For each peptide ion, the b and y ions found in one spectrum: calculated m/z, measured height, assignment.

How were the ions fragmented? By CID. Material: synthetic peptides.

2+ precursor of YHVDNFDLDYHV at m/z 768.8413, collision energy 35
1236.553 : 100 <y_10>,
301.130 : 78 <b_2>,
710.302 : 78 <b_11(2+)>,
1119.474 : 70 <b_9>,
1137.485 : 65 <y_9>,
687.310 : 49 <y_11(2+)>,
1282.537 : 37 <b_10>,
400.198 : 33 <b_3>,
418.208 : 31 <y_3>,
891.363 : 25 <b_7>,
646.320 : 23 <y_5>,
1022.458 : 23 <y_8>,
1004.447 : 15 <b_8>,
908.415 : 13 <y_7>,
515.225 : 12 <b_4>,
533.235 : 11 <y_4>,
255.145 : 10 <y_2>,
629.268 : 10 <b_5>,
776.336 : 6 <b_6>,
761.346 : 5 <y_6>

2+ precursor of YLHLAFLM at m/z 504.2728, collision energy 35
858.487 : 100 <b_7>,
745.403 : 32 <b_6>,
429.747 : 29 <b_7(2+)>,
150.058 : 16 <y_1>,
263.142 : 16 <y_2>,
598.335 : 11 <b_5>,
481.248 : 10 <y_4>,
410.211 : 7 <y_3>,
414.214 : 5 <b_3>,
527.298 : 4 <b_4>,
264.152 : 2 <b_4(2+)>,
373.205 : 2 <b_6(2+)>,
594.332 : 2 <y_5>,
731.391 : 2 <y_6>

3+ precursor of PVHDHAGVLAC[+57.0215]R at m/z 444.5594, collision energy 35
407.204 : 100 <b_8(2+)>,
568.275 : 97 <y_10(2+)>,
519.271 : 68 <y_4>,
406.187 : 65 <y_3>,
675.361 : 44 <y_6>,
329.159 : 41 <b_6(2+)>,
357.670 : 34 <b_7(2+)>,
463.746 : 29 <b_9(2+)>,
618.339 : 25 <y_5>,
499.745 : 17 <y_9(2+)>,
293.640 : 16 <b_5(2+)>,
586.273 : 16 <b_5>,
197.128 : 12 <b_2>,
335.150 : 11 <y_2>,
617.809 : 11 <y_11(2+)>,
813.400 : 11 <b_8>,
260.139 : 10 <y_4(2+)>,
373.703 : 9 <y_7(2+)>,
746.398 : 9 <y_7>,
499.264 : 7 <b_10(2+)>,
449.214 : 6 <b_4>,
883.457 : 5 <y_8>,
309.673 : 4 <y_5(2+)>,
334.187 : 4 <b_3>,
714.332 : 4 <b_7>,
175.119 : 1 <y_1>,
338.184 : 1 <y_6(2+)>,
657.310 : 1 <b_6>

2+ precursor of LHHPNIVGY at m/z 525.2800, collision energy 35
406.232 : 100 <b_7(2+)>,
811.457 : 88 <b_7>,
434.743 : 70 <b_8(2+)>,
712.389 : 50 <b_6>,
239.103 : 48 <y_2>,
356.698 : 24 <b_6(2+)>,
182.081 : 20 <y_1>,
338.171 : 19 <y_3>,
662.351 : 19 <y_6>,
388.209 : 18 <b_3>,
868.479 : 15 <b_8>,
251.150 : 9 <b_2>,
799.410 : 7 <y_7>,
599.305 : 6 <b_5>,
300.156 : 3 <b_5(2+)>,
451.255 : 2 <y_4>,
468.738 : 2 <y_8(2+)>

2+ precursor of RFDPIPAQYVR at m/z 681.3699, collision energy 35
943.536 : 100 <y_8>,
419.204 : 62 <b_3>,
629.341 : 6 <b_5>,
565.309 : 5 <y_4>,
1187.621 : 5 <b_10>,
304.177 : 3 <b_2>,
516.257 : 3 <b_4>,
636.346 : 3 <y_5>,
733.399 : 2 <y_6>,
846.483 : 2 <y_7>,
925.489 : 2 <b_8>,
1058.563 : 2 <y_9>,
1088.552 : 2 <b_9>,
1205.631 : 2 <y_10>,
544.780 : 1 <b_9(2+)>,
797.430 : 1 <b_7>

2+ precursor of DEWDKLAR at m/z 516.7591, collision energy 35
394.724 : 100 <y_6(2+)>,
459.246 : 61 <y_7(2+)>,
602.362 : 43 <y_5>,
487.335 : 42 <y_4>,
788.441 : 31 <y_6>,
359.240 : 22 <y_3>,
245.077 : 12 <b_2>,
246.156 : 11 <y_2>,
301.685 : 8 <y_5(2+)>,
546.183 : 8 <b_4>,
175.119 : 6 <y_1>,
431.156 : 5 <b_3>,
858.399 : 4 <b_7>,
244.171 : 3 <y_4(2+)>,
787.362 : 3 <b_6>,
429.703 : 2 <b_7(2+)>,
674.278 : 2 <b_5>

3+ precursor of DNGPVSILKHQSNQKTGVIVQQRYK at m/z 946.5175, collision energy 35
902.969 : 100 <b_17(2+)>,
1078.108 : 86 <y_18(2+)>,
934.547 : 83 <y_7>,
1178.166 : 78 <y_20(2+)>,
1191.684 : 64 <y_10>,
1021.566 : 58 <y_17(2+)>,
888.989 : 56 <y_15(2+)>,
1090.637 : 47 <y_9>,
957.519 : 44 <y_16(2+)>,
821.463 : 39 <y_6>,
1134.650 : 36 <y_19(2+)>,
823.934 : 33 <b_15(2+)>,
824.960 : 33 <y_14(2+)>,
1276.664 : 28 <b_12>,
924.515 : 25 <b_9>,
722.394 : 22 <y_5>,
1009.045 : 22 <b_19(2+)>,
1058.579 : 19 <b_20(2+)>,
1189.632 : 14 <b_11>,
1304.738 : 14 <y_23(2+)>,
594.336 : 11 <y_4>,
759.887 : 11 <b_14(2+)>,
781.444 : 11 <y_13(2+)>,
1033.615 : 11 <y_8>,
1061.574 : 11 <b_10>,
1319.779 : 11 <y_11>,
466.277 : 8 <y_3>,
660.393 : 8 <y_11(2+)>,
724.423 : 8 <y_12(2+)>,
796.420 : 8 <b_8>,
874.458 : 8 <b_16(2+)>,
1122.608 : 8 <b_21(2+)>,
1186.638 : 8 <b_22(2+)>,
1264.688 : 8 <b_23(2+)>,
1346.220 : 8 <b_24(2+)>,
595.320 : 6 <b_11(2+)>,
596.346 : 6 <y_10(2+)>,
638.836 : 6 <b_12(2+)>,
683.336 : 6 <b_7>,
1227.701 : 6 <y_21(2+)>,
1390.707 : 6 <b_13>,
1648.913 : 6 <y_14>,
695.857 : 3 <b_13(2+)>,
1447.838 : 3 <y_12>

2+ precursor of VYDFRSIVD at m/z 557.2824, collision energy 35
490.764 : 100 <b_8(2+)>,
881.452 : 81 <b_7>,
851.426 : 77 <y_7>,
233.113 : 21 <y_2>,
441.229 : 20 <b_7(2+)>,
980.520 : 16 <b_8>,
263.139 : 14 <b_2>,
736.399 : 14 <y_6>,
681.336 : 13 <b_5>,
378.166 : 9 <b_3>,
589.330 : 6 <y_5>,
507.748 : 5 <y_8(2+)>,
525.234 : 5 <b_4>,
1014.489 : 5 <y_8>,
426.217 : 4 <y_7(2+)>,
433.229 : 4 <y_4>,
768.367 : 3 <b_6>,
341.171 : 2 <b_5(2+)>,
368.703 : 1 <y_6(2+)>,
384.687 : 1 <b_6(2+)>

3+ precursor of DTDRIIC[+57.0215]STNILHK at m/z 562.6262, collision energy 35
714.378 : 100 <b_6>,
770.383 : 96 <b_13(2+)>,
735.398 : 86 <y_12(2+)>,
601.294 : 78 <b_5>,
812.462 : 73 <y_7>,
624.383 : 67 <y_5>,
972.493 : 51 <y_8>,
486.750 : 48 <y_8(2+)>,
645.311 : 44 <b_11(2+)>,
437.708 : 40 <b_7(2+)>,
725.430 : 36 <y_6>,
397.256 : 31 <y_3>,
488.210 : 30 <b_4>,
510.340 : 28 <y_4>,
543.292 : 26 <y_9(2+)>,
677.885 : 24 <y_11(2+)>,
406.735 : 23 <y_7(2+)>,
874.409 : 21 <b_7>,
284.172 : 20 <y_2>,
588.769 : 16 <b_10(2+)>,
357.693 : 15 <b_6(2+)>,
363.219 : 15 <y_6(2+)>,
785.922 : 10 <y_13(2+)>,
217.082 : 9 <b_2>,
961.441 : 9 <b_8>,
301.151 : 7 <b_5(2+)>,
481.224 : 7 <b_8(2+)>,
531.748 : 7 <b_9(2+)>,
701.853 : 7 <b_12(2+)>,
1176.531 : 6 <b_10>,
1402.699 : 6 <b_12>,
199.132 : 5 <y_3(2+)>,
599.834 : 5 <y_10(2+)>,
1062.488 : 5 <b_9>,
312.695 : 4 <y_5(2+)>,
244.609 : 2 <b_4(2+)>,
1085.577 : 2 <y_9>,
1289.615 : 2 <b_11>,
332.109 : 1 <b_3>

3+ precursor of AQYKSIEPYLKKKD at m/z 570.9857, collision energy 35
756.427 : 100 <y_12(2+)>,
446.269 : 89 <y_7(2+)>,
820.420 : 43 <b_7>,
610.848 : 25 <y_10(2+)>,
891.530 : 24 <y_7>,
631.414 : 22 <y_5>,
674.895 : 14 <y_11(2+)>,
518.330 : 13 <y_4>,
200.103 : 10 <b_2>,
691.377 : 10 <b_6>,
725.409 : 10 <b_12(2+)>,
390.235 : 8 <y_3>,
794.477 : 8 <y_6>,
789.456 : 6 <b_13(2+)>,
262.140 : 5 <y_2>,
363.166 : 5 <b_3>,
410.714 : 5 <b_7(2+)>,
459.240 : 5 <b_8(2+)>,
491.261 : 5 <b_4>,
316.211 : 3 <y_5(2+)>,
397.742 : 3 <y_6(2+)>,
1080.536 : 3 <b_9>,
510.790 : 2 <y_8(2+)>,
578.293 : 2 <b_5>,
661.361 : 2 <b_11(2+)>